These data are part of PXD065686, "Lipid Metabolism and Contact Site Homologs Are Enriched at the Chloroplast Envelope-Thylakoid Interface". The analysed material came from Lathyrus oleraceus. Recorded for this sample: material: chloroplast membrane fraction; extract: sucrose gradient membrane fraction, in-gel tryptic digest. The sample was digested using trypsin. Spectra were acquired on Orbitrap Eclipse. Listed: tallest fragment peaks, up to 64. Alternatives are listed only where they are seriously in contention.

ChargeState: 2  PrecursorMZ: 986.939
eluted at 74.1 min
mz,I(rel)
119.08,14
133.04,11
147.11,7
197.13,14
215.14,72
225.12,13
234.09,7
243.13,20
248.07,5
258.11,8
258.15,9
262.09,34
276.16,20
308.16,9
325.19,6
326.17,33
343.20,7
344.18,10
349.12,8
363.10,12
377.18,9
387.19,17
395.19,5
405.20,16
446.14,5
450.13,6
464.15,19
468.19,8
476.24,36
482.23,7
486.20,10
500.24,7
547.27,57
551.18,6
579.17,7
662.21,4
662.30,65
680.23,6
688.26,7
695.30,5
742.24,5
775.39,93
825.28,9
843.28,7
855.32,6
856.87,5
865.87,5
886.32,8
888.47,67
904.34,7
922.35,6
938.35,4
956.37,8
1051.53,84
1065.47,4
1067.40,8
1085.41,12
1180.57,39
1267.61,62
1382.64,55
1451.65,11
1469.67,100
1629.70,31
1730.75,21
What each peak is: 1469.67: y13, 775.39: y7, 1051.53: y9, 215.14: a2, 888.47: y8, 662.30: y6, 1267.61: y11, 547.27: y5, 1382.64: y12, 1180.57: y10, 476.24: y4, 262.09: TC[+57.0215] internal, 326.17: b3-H2O, 1629.70: y14, 1730.75: y15, 276.16: y2, 243.13: b2, 464.15: TC[+57.0215]SD internal, 387.19: y3-H2O, 405.20: y3, 225.12: b2-H2O, 363.10: C[+57.0215]SD internal, 1085.41: b9, 1451.65: y13-H2O, 133.04: imm(C(cam)), 344.18: b3, 486.20: b4-H2O, 258.15: y2-H2O, 258.11: DAA internal, 349.12: TC[+57.0215]S internal, 1067.40: b9-H2O, 688.26: b6-H2O, 147.11: y1, 904.34: b8-H2O, 234.09: TC[+57.0215]-CO internal, 922.35: b8, 248.07: C[+57.0215]S internal, 856.87: y15-H2O++, 865.87: y15++
Best hit: EITC[+57.0215]SDSEYILDAAEEK (99%)
Formula: C82H129N19O35S
Calculated monoisotopic mass: 1971.8619 Da
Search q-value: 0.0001
Neutral mass: 1971.863 Da
Order not shown by the fragments: E1-I2